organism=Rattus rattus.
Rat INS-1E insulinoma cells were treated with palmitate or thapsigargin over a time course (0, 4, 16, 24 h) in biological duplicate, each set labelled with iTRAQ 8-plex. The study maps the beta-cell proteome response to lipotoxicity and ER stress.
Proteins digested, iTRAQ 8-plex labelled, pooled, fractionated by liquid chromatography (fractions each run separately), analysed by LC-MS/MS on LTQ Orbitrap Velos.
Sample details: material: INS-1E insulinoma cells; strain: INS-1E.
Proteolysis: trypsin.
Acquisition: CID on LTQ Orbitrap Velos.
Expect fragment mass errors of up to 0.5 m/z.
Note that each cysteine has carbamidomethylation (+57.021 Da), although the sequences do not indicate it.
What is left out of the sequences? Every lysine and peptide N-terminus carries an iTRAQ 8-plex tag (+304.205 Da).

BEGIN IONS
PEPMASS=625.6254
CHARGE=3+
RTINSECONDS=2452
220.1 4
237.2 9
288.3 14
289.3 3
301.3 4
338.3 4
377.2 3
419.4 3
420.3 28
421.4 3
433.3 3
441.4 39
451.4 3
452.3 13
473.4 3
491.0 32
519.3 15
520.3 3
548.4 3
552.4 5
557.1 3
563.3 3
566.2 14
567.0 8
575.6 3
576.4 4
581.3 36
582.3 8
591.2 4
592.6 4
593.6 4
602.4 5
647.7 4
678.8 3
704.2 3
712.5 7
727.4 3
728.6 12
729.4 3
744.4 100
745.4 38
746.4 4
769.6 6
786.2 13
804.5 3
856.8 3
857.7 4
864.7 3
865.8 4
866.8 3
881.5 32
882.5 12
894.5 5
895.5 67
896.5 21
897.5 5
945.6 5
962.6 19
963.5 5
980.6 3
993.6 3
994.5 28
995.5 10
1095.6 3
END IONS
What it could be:
#1 DVTCDVHYENYR: 0.99
Molecular formula: C73[13C]7H119N22[15N]O27S
Mass error: -1.5 ppm
Explained intensity: 79%
Bonds covered: 9 of 11
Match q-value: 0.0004
Observed mass: 1873.854 Da
Residues whose order the peaks leave open: T3-C4, Y11-R12
Assigned peaks:
338.3	y2
452.3	y3
581.3	y4
744.4	y5
881.5	y6
441.4	y6++
980.6	y7
491.0	y7++
1095.6	y8
548.4	y8++
678.8	y10++
728.6	y11++
420.3	b1
519.3	b2
895.5	b5
994.5	b6
566.2	b7++
712.5	b9++
769.6	b10++
563.3	y4-H2O
727.4	y5-NH3
962.6	y7-H2O
602.4	b3-H2O
421.4	b1 isotope
520.3	b2 isotope
582.3	y4 isotope
745.4	y5 isotope
882.5	y6 isotope
896.5	b5 isotope
963.5	y7-H2O isotope
995.5	b6 isotope